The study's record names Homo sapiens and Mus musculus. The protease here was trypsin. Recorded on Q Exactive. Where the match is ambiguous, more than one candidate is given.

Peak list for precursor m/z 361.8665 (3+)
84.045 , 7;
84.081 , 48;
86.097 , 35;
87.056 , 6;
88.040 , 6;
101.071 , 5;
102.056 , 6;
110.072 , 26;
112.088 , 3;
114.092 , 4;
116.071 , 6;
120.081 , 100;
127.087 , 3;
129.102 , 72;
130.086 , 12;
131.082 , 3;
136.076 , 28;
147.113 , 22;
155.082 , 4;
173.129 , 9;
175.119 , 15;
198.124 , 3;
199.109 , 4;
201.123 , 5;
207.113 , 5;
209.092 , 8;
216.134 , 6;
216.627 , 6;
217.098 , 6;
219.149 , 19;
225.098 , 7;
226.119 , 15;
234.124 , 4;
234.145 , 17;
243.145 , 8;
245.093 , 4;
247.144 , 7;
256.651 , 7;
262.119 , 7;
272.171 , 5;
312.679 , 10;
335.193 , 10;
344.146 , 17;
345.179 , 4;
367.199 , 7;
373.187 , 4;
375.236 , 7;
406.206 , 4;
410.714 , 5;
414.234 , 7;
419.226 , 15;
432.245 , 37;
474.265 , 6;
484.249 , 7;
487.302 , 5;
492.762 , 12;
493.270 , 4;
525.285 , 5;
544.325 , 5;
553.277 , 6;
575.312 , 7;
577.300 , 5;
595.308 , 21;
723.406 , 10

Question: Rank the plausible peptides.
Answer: VFNKYPTSK - 0.99

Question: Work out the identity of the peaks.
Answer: {"y1 +K": 147.113, "y2 +S": 234.145, "y3 +T": 335.193, "y4 +P": 432.245, "y4^2": 216.627, "y5 +Y": 595.308, "y6 +K": 723.406, "y7^2 +N": 419.226, "y8^2 +F": 492.762, "b2 +VF": 247.144, "y1-H2O": 129.102, "y1-NH3": 130.086, "y2-H2O": 216.134, "y4-H2O": 414.234, "y5-H2O": 577.300, "y7-NH3^2": 410.714, "y8-NH3^2": 484.249, "a2": 219.149, "int(PT)": 199.109, "int(FN-CO)": 234.124, "int(NK)": 243.145, "int(FN)": 262.119, "int(NKY)": 406.206, "int(FNKY)": 553.277, "immonium K-NH3": 84.081, "immonium N": 87.056, "immonium F": 120.081, "immonium Y": 136.076}

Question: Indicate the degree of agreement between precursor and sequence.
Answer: That is an error of +1.5 ppm, since the calculated m/z is 361.8660.

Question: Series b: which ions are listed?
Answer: b2.